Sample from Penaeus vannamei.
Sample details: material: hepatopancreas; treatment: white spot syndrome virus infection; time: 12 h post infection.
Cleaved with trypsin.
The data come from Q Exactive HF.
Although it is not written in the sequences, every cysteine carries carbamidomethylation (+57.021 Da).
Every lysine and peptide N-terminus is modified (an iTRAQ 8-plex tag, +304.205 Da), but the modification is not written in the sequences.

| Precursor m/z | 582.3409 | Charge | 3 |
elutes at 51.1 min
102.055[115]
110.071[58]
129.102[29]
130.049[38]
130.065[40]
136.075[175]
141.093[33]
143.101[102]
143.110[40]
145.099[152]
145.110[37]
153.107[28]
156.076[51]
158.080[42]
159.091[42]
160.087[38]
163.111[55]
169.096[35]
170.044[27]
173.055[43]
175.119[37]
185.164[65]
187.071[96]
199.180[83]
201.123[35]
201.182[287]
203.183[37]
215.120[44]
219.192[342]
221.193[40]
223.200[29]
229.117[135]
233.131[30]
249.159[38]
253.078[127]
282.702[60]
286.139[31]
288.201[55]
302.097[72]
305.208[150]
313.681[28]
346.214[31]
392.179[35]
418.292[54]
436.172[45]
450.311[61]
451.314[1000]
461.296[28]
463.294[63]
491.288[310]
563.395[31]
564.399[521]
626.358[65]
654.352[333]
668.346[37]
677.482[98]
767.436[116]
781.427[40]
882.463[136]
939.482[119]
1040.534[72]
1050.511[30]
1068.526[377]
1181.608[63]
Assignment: WYLDGELLK
How sure: 99%
Not ruled out: none found
Mods: only the fixed ones
Molecular formula: C69[13C]14H129N17[15N]2O21
Precursor mass error: -0.7 ppm
Share of listed intensity explained: 62%
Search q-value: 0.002
Taxon: Penaeus vannamei
Neutral mass: 1744.001 Da
Peak identities: y1 (451.314) | y2 (564.399) | b6 (1068.526) | b2 (654.352) | b1 (491.288) | immonium Y (136.075) | b4 (882.463) | int. LD (229.117) | b5 (939.482) | b3 (767.436) | immonium E (102.055) | y3 (677.482) | int. GE (187.071) | int. DGE (302.097) | a6 (1040.534) | a2 (626.358) | a1 (463.294) | b7 (1181.608) | y2^2 (282.702) | int. DG (173.055) | immonium W (159.091) | int. YLD (392.179) | int. LD-CO (201.123) | int. LDG (286.139) | b6-H2O (1050.511)